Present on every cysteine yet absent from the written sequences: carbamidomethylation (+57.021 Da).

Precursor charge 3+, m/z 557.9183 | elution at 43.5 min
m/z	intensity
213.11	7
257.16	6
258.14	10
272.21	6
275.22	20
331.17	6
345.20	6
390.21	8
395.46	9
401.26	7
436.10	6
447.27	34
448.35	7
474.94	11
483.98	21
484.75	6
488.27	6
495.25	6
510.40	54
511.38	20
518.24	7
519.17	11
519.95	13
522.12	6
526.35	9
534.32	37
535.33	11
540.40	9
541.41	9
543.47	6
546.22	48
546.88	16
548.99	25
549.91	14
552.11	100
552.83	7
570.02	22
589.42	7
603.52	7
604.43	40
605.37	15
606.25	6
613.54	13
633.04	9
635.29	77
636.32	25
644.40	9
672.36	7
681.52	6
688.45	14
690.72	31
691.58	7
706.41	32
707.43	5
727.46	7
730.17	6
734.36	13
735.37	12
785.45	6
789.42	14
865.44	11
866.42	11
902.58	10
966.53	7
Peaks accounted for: 275.22 y2 | 390.21 y3 | 447.27 y4 | 534.32 y5 | 635.29 y6 | 706.41 y7 | 734.36 b7 | 865.44 b8 | 966.53 b9 | 483.98 b9++ | 519.17 b10++ | 570.02 b11++ | 613.54 b12++ | 257.16 y2-H2O | 688.45 y7-H2O | 789.42 y8-H2O | 474.94 b9-H2O++ | 510.40 b10-H2O++ | 604.43 b12-H2O++ | 633.04 b13-H2O++ | 552.11 p-H2O+++ | 448.35 y4 isotope | 535.33 y5 isotope | 636.32 y6 isotope | 707.43 y7 isotope
Sequences that fit:
- TPEMFAGMTATSGDQK: 0.99
Modified residues: none
Chemical formula: C69H110N18O26S2
Precursor error: +3.0 ppm
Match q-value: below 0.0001
Neutral mass: 1670.733 Da
Residues the ladder does not order: T1-G7, Q15-K16

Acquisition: Sample source (organism): Cutibacterium granulosum DSM 20700. Proteolytic enzyme: trypsin. Instrument: Orbitrap Fusion Lumos (fragmentation by CID). Fragment tolerance: 0.5 m/z.